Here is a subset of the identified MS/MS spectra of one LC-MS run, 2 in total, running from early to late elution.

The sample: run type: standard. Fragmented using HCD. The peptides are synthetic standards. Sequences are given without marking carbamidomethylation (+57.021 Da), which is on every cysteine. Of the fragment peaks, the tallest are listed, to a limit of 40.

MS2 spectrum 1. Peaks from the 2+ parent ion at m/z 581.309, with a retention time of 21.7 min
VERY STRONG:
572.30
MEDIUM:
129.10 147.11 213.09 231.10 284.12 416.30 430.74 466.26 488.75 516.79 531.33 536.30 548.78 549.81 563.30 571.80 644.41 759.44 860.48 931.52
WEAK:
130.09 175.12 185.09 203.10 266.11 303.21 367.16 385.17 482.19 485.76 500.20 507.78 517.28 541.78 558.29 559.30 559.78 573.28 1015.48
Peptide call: ETATDLDIRK, 0.99
Monoisotopic mass: 1160.6037 Da | Measured neutral mass: 1160.603 Da
Assignments:
129.10 → y1-H2O
130.09 → y1-NH3
147.11 → y1
203.10 → a2
213.09 → b2-H2O
231.10 → b2
284.12 → b3-H2O
303.21 → y2
385.17 → b4-H2O
416.30 → y3
430.74 → y7^2+
466.26 → y8^2+
500.20 → b5-H2O
507.78 → y9-H2O^2+
516.79 → y9^2+
531.33 → y4
572.30 → parent-H2O^2+
644.41 → y5
759.44 → y6
860.48 → y7
931.52 → y8

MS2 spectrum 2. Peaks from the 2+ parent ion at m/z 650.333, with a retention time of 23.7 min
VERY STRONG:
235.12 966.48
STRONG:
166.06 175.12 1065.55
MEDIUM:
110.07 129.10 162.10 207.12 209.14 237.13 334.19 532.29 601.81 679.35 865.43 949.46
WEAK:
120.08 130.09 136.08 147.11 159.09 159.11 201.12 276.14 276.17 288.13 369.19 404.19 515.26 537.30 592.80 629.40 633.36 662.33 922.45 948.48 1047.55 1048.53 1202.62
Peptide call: PHVTWFKNDR, 0.99
Monoisotopic mass: 1298.6520 Da | Measured neutral mass: 1298.651 Da
Assignments:
110.07 → H immonium
120.08 → F immonium
159.09 → W immonium
175.12 → y1
201.12 → int. VT
207.12 → a2
209.14 → int. HV-CO
235.12 → b2
237.13 → int. HV
276.17 → int. FK
288.13 → int. TW
334.19 → b3
404.19 → y3
515.26 → y4-NH3
532.29 → y4
592.80 → y9-H2O^2+
601.81 → y9^2+
679.35 → y5
865.43 → y6
948.48 → y7-H2O
949.46 → y7-NH3
966.48 → y7
1065.55 → y8